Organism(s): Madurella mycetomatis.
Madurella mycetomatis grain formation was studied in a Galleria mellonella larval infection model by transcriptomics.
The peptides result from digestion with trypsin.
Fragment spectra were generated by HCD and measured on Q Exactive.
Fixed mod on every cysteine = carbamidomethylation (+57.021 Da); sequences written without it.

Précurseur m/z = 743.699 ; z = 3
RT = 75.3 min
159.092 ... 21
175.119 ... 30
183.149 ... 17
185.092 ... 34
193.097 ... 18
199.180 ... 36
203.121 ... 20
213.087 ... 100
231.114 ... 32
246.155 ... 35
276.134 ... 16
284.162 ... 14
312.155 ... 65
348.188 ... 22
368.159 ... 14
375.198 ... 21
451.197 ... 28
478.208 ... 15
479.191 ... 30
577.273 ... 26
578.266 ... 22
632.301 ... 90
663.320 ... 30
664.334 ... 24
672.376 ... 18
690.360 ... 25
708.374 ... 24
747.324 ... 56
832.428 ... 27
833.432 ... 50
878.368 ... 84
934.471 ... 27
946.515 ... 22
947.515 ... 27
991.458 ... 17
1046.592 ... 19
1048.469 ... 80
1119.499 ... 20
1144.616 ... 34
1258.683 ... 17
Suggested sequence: QFGYVILTTSAGIMDQEEAR
Confidence: very high, 99%
Chemical formula: C97H153N25O33S | Monoisotopic mass: 2228.0783 Da | Explained intensity: 46% | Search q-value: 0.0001 | Protein's organism: Madurella mycetomatis | Residues whose order the peaks leave open: Q1-F2, G3-I6, L7-S10, Q16-E17
Matched peaks: y1 = 175.12, y2 = 246.16, b2 = 276.13, int FGY = 368.16, y3 = 375.20, b4-18 = 478.21, b4-17 = 479.19, b5-18 = 577.27, b5-17 = 578.27, y5 = 632.30, b6-18 = 690.36, b6 = 708.37, y6 = 747.32, y7 = 878.37, y8 = 991.46, y9 = 1048.47, y10 = 1119.50